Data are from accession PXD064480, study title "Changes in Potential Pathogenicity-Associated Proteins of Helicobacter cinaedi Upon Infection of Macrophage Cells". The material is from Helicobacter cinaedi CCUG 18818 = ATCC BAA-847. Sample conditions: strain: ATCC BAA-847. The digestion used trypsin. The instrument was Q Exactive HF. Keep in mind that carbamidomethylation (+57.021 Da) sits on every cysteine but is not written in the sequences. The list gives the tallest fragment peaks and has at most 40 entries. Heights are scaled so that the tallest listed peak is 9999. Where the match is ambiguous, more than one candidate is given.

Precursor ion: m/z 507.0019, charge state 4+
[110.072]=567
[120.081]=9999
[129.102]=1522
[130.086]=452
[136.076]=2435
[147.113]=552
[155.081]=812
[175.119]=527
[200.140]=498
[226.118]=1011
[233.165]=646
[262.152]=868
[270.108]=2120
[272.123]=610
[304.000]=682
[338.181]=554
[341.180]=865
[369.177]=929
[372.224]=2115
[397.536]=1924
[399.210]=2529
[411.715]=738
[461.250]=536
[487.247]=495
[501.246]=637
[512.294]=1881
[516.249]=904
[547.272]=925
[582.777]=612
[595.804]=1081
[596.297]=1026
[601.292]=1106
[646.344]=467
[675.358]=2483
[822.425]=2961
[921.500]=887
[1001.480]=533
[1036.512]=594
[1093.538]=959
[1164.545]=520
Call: SKGWHYLEYFINDPQK
ID confidence: 90%
Chemical formula: C96H133N23O26; Calculated monoisotopic mass: 2023.9792 Da; Error: -0.4 ppm; Bond coverage: 7 of 15; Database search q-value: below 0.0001; Neutral mass: 2023.978 Da
Fragment ions:
[110.072]=567 "immonium H"
[120.081]=9999 "immonium F"
[129.102]=1522 "y1-H2O"
[130.086]=452 "y1-NH3"
[136.076]=2435 "immonium Y"
[147.113]=552 "y1"
[155.081]=812 "n/a"
[175.119]=527 "n/a"
[200.140]=498 "n/a"
[226.118]=1011 "internal PQ"
[233.165]=646 "n/a"
[262.152]=868 "n/a"
[270.108]=2120 "n/a"
[272.123]=610 "n/a"
[304.000]=682 "n/a"
[338.181]=554 "n/a"
[341.180]=865 "n/a"
[369.177]=929 "n/a"
[372.224]=2115 "y3"
[397.536]=1924 "n/a"
[399.210]=2529 "n/a"
[411.715]=738 "n/a"
[461.250]=536 "n/a"
[487.247]=495 "y4"
[501.246]=637 "b8++"
[512.294]=1881 "n/a"
[516.249]=904 "n/a"
[547.272]=925 "n/a"
[582.777]=612 "b9++"
[595.804]=1081 "n/a"
[596.297]=1026 "b5"
[601.292]=1106 "y5"
[646.344]=467 "n/a"
[675.358]=2483 "n/a"
[822.425]=2961 "n/a"
[921.500]=887 "n/a"
[1001.480]=533 "b8"
[1036.512]=594 "n/a"
[1093.538]=959 "n/a"
[1164.545]=520 "b9"